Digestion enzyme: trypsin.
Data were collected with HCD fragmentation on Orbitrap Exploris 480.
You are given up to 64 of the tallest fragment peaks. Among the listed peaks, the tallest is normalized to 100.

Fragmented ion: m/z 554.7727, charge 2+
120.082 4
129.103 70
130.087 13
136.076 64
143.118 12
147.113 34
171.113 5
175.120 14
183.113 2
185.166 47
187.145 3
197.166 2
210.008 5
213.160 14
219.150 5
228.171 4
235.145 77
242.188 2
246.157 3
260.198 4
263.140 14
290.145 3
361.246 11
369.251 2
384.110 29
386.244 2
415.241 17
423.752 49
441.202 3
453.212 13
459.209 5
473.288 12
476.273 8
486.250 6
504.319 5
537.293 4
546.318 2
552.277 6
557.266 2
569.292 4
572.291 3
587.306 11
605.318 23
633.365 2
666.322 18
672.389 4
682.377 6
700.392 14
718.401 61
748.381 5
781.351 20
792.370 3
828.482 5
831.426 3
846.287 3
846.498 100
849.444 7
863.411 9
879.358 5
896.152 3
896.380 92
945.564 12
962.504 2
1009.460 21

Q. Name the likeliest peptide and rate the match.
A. VLDDNVYDR (secure, 99%)

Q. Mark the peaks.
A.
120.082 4 unassigned
129.103 70 unassigned
130.087 13 unassigned
136.076 64 Imm-Y
143.118 12 unassigned
147.113 34 unassigned
171.113 5 unassigned
175.120 14 y1
183.113 2 unassigned
185.166 47 a2
187.145 3 unassigned
197.166 2 unassigned
210.008 5 unassigned
213.160 14 b2
219.150 5 unassigned
228.171 4 unassigned
235.145 77 unassigned
242.188 2 unassigned
246.157 3 unassigned
260.198 4 unassigned
263.140 14 unassigned
290.145 3 y2
361.246 11 unassigned
369.251 2 unassigned
384.110 29 unassigned
386.244 2 unassigned
415.241 17 unassigned
423.752 49 unassigned
441.202 3 unassigned
453.212 13 y3
459.209 5 unassigned
473.288 12 unassigned
476.273 8 unassigned
486.250 6 unassigned
504.319 5 unassigned
537.293 4 unassigned
546.318 2 unassigned
552.277 6 y4
557.266 2 b5
569.292 4 unassigned
572.291 3 unassigned
587.306 11 unassigned
605.318 23 unassigned
633.365 2 unassigned
666.322 18 y5
672.389 4 unassigned
682.377 6 unassigned
700.392 14 unassigned
718.401 61 unassigned
748.381 5 unassigned
781.351 20 y6
792.370 3 unassigned
828.482 5 unassigned
831.426 3 unassigned
846.287 3 unassigned
846.498 100 unassigned
849.444 7 unassigned
863.411 9 unassigned
879.358 5 y7-NH3
896.152 3 unassigned
896.380 92 y7
945.564 12 unassigned
962.504 2 unassigned
1009.460 21 y8
Probably mixed in: YVKLEDTIK [z=2] - y1 147.113, y2 260.198, b2 263.140, y3 361.246, y4 476.273, b4 504.319, y5 605.318, b5 633.365, y6 718.401, y7 846.498, b7 849.444, y8 945.564